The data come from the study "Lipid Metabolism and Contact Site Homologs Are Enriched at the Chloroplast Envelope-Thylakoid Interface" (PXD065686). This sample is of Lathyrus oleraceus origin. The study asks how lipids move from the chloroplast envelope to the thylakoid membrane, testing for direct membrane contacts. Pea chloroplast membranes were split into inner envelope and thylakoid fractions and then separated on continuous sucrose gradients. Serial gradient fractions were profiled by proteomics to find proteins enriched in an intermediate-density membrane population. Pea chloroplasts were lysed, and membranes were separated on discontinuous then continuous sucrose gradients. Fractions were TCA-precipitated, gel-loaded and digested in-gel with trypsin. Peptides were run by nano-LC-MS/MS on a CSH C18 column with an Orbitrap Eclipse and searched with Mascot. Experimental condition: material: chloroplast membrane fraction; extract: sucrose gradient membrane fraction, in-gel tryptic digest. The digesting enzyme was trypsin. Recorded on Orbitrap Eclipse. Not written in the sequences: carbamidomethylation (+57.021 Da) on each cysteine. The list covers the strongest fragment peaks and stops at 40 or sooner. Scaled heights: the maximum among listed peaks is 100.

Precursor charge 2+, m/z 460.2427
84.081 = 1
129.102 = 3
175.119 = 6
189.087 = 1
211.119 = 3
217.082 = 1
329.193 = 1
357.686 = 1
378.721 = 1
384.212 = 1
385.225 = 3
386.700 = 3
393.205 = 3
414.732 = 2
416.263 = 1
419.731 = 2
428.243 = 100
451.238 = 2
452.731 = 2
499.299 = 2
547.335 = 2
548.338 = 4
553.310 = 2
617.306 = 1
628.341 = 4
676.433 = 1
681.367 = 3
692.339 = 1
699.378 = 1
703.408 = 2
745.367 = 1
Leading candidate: AREM[Oxidation]LQR (confidence 0.45); else ARM[Oxidation]ELQR (confidence 0.45)
Another sequence also explains some of the peaks.
Measured neutral mass: 918.471 Da
Ion assignments (best match):
- y1, 175.12
- b2-NH3, 211.12
- a3, 329.19
- y3, 416.26
- prec-CH4SO²⁺, 428.24
- prec-H2O²⁺, 451.24
- y4-CH4SO, 499.30
- b5-CH4SO, 553.31
- b5, 617.31
- y5-CH4SO, 628.34
- b6-CH4SO, 681.37
- y5, 692.34
- b6, 745.37